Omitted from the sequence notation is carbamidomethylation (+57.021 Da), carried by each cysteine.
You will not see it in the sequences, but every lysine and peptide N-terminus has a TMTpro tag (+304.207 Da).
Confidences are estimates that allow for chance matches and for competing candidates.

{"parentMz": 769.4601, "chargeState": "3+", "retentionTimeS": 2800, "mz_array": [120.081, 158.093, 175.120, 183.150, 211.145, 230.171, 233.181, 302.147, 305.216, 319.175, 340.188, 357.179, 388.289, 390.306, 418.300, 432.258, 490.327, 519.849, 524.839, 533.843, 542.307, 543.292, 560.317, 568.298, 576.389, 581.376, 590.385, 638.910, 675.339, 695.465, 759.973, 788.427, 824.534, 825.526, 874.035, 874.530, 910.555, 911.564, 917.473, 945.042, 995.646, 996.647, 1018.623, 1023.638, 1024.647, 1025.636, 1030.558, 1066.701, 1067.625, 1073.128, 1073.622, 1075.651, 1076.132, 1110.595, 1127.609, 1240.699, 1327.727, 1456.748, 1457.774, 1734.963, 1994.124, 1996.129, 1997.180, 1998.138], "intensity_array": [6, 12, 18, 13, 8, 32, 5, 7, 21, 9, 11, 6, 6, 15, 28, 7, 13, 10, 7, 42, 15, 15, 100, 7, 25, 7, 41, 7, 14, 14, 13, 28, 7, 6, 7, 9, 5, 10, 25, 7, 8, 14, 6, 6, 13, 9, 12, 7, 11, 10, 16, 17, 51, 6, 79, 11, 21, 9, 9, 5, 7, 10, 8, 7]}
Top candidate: IKESLPIELDQLSGR 99%
Modifications: only the fixed ones
Molecular formula: C90[13C]14H178N22[15N]4O31
Error: +3.6 ppm
Matched intensity: 64%
Cleavages seen: 12 of 14
Source protein: Oxidation resistance protein 1 (Oxr1, Q4KMM3)
Protein positions: 282-296
Taxon: Mus musculus
Precursor neutral mass: 2305.358 Da
Annotation: 158.093 y1-NH3; 175.120 y1; 183.150 internal LP-CO; 211.145 internal LP; 302.147 y3-NH3; 305.216 whole tag; 319.175 y3; 340.188 internal PIE; 357.179 internal LDQ; 390.306 a1; 418.300 b1; 432.258 y4; 490.327 b3++; 524.839 b4-H2O++; 533.843 b4++; 542.307 y5-H2O; 543.292 y5-NH3; 560.317 y5; 568.298 internal PIELD; 581.376 b5-H2O++; 590.385 b5++; 638.910 b6++; 675.339 y6; 759.973 b8++; 788.427 y7; 874.035 b10++; 874.530 b10++ 13C; 917.473 y8; 945.042 y14++; 1030.558 y9; 1127.609 y10; 1240.699 y11; 1327.727 y12

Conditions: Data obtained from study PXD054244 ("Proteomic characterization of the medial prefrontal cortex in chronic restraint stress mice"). The biological material was derived from Mus musculus. Enzyme used for proteolysis: trypsin. The data come from Orbitrap Fusion Lumos.